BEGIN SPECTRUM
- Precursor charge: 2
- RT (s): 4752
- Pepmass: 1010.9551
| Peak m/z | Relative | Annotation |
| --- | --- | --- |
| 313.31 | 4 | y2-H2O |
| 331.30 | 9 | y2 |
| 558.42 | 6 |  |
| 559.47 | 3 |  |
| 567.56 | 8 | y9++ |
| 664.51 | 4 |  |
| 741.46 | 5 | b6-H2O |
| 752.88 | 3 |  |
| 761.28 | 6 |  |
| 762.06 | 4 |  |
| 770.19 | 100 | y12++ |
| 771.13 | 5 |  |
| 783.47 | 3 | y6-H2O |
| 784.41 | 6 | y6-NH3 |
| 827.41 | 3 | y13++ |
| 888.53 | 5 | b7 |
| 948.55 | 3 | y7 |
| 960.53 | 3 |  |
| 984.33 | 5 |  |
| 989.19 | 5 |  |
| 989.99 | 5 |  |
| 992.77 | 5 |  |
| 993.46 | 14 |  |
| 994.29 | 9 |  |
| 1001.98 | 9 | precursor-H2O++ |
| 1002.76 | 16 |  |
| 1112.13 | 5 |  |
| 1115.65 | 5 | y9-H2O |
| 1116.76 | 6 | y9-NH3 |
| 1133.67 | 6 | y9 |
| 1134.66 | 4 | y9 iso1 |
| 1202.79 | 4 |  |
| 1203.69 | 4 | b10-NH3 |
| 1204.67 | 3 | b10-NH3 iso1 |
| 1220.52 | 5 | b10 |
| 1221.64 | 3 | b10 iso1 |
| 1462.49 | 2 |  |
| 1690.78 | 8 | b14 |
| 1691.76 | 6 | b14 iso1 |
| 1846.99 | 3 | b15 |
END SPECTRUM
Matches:
1) FGYDYIEANFPEEDRR (confidence 0.90)
Elemental formula: C91H125N23O30
Monoisotopic mass: 2019.8963 Da
Intensity explained: 67%
Cleavages seen: 7 of 15
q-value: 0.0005
Protein: Ribosomal RNA-processing protein 12 (RRP12, Q12754)
Protein positions: 999-1014
Observed mass: 2019.896 Da
Order not fixed by the main ion series: F1-Y3, Y5-E7, A8-N9, P11-D14

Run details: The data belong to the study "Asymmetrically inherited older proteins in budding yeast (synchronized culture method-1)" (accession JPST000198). Source organism: Saccharomyces cerevisiae. Recorded for this sample: material: mother cells; treatment: alpha-factor synchronization; time: one cell cycle after G1 release; fraction: fraction 3. The proteins underwent trypsin digestion. The mass spectrometer used for acquisition was LTQ Orbitrap. Fragments were measured at unit resolution, so match them within 0.5 m/z.